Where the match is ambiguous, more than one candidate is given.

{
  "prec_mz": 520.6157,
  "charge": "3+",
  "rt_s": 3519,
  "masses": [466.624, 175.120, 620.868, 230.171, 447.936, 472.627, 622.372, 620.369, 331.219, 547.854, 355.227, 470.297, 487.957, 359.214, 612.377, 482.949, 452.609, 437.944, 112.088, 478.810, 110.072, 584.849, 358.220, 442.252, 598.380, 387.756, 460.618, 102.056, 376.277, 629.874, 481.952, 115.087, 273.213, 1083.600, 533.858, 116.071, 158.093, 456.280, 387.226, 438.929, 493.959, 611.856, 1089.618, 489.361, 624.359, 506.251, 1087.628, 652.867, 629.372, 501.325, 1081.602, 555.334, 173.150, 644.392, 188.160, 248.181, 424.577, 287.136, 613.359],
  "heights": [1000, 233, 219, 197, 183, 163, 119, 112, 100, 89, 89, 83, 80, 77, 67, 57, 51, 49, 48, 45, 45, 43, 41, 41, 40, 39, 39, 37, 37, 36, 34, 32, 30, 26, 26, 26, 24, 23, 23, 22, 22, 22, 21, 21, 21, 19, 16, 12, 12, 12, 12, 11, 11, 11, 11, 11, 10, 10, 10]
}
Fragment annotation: 175.120 (y1 +R); 387.756 (y4++ +LK(tmt)E); 359.214 (b1 +(tmt)-E); 506.251 (b2 +M(ox)); 158.093 (y1-NH3); 287.136 (y2-NH3); 644.392 (y3-NH3); 478.810 (y6-H3PO4++); 442.252 (b2-CH4SO); 555.334 (b3-CH4SO); 487.957 (p-H3PO4+++); 102.056 (imm(E)); 112.088 (imm(R-NH3)); 230.171 (tag ion)
Candidate peptides:
- (tmt)-EM(ox)IS(ph)LK(tmt)ER (confidence 0.99)
Modifications: a TMT 6/10/11-plex tag on the N-terminus, oxidation on M2, phosphorylation on S4 and a TMT 6/10/11-plex tag on K6
Elemental formula: C58[13C]8H117N14[15N]2O22PS
Calculated mass: 1558.8196 Da
Explained intensity: 22%
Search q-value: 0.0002
Source protein: Catenin delta-2 (Ctnnd2, O35927)
Position in protein: 1101-1108
Organism: Mus musculus
Measured neutral mass: 1558.825 Da
Residues the ladder does not order: I3-S4, L5-E7

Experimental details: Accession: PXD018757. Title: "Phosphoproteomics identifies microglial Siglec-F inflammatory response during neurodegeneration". The sample was sourced from Mus musculus. Experimental condition: method: TMT labelled, phosphopeptide enrichment, LC-MS/MS. Enzyme: trypsin. Note that fragmentation was by HCD.